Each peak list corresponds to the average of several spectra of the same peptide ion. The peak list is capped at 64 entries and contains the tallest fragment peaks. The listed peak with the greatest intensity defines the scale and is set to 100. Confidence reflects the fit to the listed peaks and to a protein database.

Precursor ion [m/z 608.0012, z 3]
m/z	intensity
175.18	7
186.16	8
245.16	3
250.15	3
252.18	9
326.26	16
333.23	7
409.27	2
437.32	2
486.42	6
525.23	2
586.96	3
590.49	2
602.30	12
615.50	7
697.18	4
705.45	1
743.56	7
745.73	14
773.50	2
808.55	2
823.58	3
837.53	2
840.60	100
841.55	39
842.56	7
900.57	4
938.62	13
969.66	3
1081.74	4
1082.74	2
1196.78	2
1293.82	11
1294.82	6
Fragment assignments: y1 +R 175.18; y4 +VLV 486.42; y5 +E 615.50; y6 +Q 743.56; y7 +P 840.60; y9 +LK 1081.74; y10 +D 1196.78; y11 +P 1293.82; y12^2+ +V 697.18; y13^2+ +P 745.73; b2 +QG 186.16; b3 +M[Oxidation] 333.23; y7-NH3 823.58; parent-H2O^3+ 602.30; y7 M+1 841.55; y9 M+1 1082.74; y11 M+1 1294.82
Candidate: QGM[Oxidation]PVPDLKPQEVLVR, 0.99
Calculated monoisotopic mass: 1820.9819 Da | Matched intensity: 76% | Cleavages seen: 11 of 15 | Order taken from the database: Q1-G2, L8-K9, V13-V15

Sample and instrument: Sampled organism(s): Zea mays. Fragment ions were generated by HCD. MS2 resolution: low (0.5 m/z tolerance).